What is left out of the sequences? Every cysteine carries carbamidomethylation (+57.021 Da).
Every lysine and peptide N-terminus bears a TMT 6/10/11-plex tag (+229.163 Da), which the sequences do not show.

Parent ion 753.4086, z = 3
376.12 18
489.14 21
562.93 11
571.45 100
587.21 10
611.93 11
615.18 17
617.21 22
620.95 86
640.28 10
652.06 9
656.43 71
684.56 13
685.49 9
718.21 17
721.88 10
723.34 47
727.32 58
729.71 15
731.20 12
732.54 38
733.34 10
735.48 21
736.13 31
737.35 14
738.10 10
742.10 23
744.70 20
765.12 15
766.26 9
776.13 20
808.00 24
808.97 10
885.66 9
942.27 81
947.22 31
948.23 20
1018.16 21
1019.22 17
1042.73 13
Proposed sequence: GLSQPTTNLVAGCLQLNSR, very likely
Modifications: only the fixed ones
Theoretical neutral mass: 2257.2052 Da
Mass error: -0.5 ppm
Explained intensity: 55%
Bonds covered: 9 of 18
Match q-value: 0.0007
From protein: Neurogenic differentiation factor 2 (Neurod2, Q62414)
Measured neutral mass: 2257.204 Da
Residues the ladder does not order: G1-Q4, P5-T6, T7-L9, G12-L14, N17-S18
Identified fragments: b9++ (571.45) | b10++ (620.95) | b16++ (942.27) | b11++ (656.43) | y13++ (723.34) | y8 (947.22) | y5 (617.21) | y4 (489.14) | y8 M+1 (948.23) | y3 (376.12) | b4 (615.18) | b18++ (1042.73) | b10-H2O++ (611.93) | a4 (587.21) | b15++ (885.66)

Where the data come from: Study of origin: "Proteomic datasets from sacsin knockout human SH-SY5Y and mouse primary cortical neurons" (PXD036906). The sample is from Mus musculus. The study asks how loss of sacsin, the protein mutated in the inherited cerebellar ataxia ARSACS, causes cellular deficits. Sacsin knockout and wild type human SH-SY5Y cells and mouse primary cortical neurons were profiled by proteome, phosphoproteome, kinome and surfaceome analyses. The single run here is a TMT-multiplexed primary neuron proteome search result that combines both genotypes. Enzyme used for proteolysis: trypsin. Note that fragmentation was by CID. The fragment scans are low resolution (about ±0.5 m/z).